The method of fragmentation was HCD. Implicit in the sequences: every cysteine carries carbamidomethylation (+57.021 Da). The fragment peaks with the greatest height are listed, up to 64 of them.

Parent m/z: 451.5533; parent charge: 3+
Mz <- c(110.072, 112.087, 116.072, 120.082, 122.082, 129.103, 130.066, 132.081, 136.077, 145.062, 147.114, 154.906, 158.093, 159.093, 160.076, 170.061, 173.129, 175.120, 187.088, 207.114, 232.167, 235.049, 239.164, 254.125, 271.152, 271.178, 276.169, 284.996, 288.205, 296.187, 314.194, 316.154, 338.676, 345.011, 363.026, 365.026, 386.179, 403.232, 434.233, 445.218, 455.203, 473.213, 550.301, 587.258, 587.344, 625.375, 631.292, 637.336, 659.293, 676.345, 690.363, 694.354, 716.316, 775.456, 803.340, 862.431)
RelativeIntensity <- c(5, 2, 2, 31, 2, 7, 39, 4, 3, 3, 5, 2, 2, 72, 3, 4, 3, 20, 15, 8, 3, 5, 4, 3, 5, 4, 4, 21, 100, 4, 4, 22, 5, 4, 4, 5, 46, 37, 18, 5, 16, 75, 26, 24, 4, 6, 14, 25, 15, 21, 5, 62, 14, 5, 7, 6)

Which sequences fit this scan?
RNDSWGSFDLR
Certainty: 99%

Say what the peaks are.
175.120: y1 | 288.205: y2 | 403.232: y3 | 550.301: y4 | 637.336: y5 | 694.354: y6 | 271.152: b2 | 386.179: b3 | 473.213: b4 | 659.293: b5 | 716.316: b6 | 803.340: b7 | 158.093: y1-NH3 | 271.178: y2-NH3 | 676.345: y6-H2O | 338.676: y6-H2O++ | 862.431: y7-H2O | 254.125: b2-NH3 | 455.203: b4-H2O | 445.218: a4 | 145.062: internal-GS | 112.087: immonium R-NH3 | 120.082: immonium F | 159.093: immonium W

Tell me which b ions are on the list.
b2, b3, b4, b5, b6 and b7.

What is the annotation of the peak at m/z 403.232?
The signal at m/z 403.232 is annotated y3: the last 3 residues (DLR), charge 1+.

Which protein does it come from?
FMR1-interacting protein NUFIP2 (NUFIP2, Q7Z417), residues 649 to 659.

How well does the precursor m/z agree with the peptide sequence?
Taking 451.5496 as the calculated m/z, the error equals +8.2 ppm.